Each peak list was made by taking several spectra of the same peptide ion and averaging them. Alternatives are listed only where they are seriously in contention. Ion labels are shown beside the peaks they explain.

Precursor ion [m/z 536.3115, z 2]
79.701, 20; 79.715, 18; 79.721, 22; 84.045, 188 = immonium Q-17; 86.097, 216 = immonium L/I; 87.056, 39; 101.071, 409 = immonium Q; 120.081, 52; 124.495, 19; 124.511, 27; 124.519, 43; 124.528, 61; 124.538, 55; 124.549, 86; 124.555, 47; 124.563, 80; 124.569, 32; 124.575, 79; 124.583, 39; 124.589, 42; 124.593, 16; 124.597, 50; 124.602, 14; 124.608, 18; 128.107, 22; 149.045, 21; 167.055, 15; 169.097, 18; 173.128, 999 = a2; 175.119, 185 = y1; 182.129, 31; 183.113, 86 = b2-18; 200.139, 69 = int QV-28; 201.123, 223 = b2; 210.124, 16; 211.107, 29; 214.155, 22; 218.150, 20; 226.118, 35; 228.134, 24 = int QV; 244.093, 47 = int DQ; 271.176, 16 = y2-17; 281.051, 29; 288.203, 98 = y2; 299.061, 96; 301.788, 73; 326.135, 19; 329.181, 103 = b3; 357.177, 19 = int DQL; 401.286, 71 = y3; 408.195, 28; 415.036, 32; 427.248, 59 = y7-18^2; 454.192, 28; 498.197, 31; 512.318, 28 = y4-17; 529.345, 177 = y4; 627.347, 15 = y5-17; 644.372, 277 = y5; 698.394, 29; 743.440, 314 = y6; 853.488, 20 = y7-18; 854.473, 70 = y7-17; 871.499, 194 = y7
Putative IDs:
#1 SLQVDQLLR	high

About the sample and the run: Taxon: Escherichia coli. MS/MS fragmentation: HCD.